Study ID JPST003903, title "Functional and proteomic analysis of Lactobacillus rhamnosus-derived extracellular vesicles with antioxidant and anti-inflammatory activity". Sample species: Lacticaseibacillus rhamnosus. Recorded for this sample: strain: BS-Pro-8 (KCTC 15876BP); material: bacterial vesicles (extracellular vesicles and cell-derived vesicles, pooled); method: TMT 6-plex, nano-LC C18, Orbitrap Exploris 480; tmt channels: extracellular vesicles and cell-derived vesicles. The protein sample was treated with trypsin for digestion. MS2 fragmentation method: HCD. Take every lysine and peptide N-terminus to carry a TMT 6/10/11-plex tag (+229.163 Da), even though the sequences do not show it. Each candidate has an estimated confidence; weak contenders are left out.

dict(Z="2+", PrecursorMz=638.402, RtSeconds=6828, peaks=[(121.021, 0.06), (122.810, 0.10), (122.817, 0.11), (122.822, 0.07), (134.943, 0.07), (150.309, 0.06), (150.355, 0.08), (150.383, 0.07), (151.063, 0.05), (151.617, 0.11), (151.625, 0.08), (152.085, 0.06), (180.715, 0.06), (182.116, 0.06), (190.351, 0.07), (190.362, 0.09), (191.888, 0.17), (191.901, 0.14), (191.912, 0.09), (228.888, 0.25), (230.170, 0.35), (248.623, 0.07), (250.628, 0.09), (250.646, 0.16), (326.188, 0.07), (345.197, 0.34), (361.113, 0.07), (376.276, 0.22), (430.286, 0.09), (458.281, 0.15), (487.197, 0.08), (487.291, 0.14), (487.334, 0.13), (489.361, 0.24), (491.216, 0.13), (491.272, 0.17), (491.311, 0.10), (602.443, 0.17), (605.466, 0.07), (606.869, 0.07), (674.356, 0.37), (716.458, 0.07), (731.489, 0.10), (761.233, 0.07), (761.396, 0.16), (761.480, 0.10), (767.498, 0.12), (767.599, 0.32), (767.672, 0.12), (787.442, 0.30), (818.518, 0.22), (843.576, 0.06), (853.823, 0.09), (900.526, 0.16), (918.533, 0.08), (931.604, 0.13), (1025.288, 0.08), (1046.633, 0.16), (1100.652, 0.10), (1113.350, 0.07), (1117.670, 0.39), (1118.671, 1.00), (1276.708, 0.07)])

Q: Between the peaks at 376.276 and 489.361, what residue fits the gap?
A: The gap is 113.085, which matches leucine or isoleucine (L/I), residue mass 113.084.

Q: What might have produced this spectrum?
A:
1) DISEILK [99%]

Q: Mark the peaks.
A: y1 376.276, y2 489.361, y3 602.443, y4 731.489, y5 818.518, y6 931.604, b1 345.197, b2 458.281, b4 674.356, b5 787.442, b6 900.526, a2 430.286, cleaved tag 230.170

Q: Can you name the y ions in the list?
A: y1, y2, y3, y4, y5 and y6.

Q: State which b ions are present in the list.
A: b1, b2, b4, b5 and b6.

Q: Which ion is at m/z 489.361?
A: m/z 489.361 is identified as y2, representing the last 2 residues (LK), charge 1+.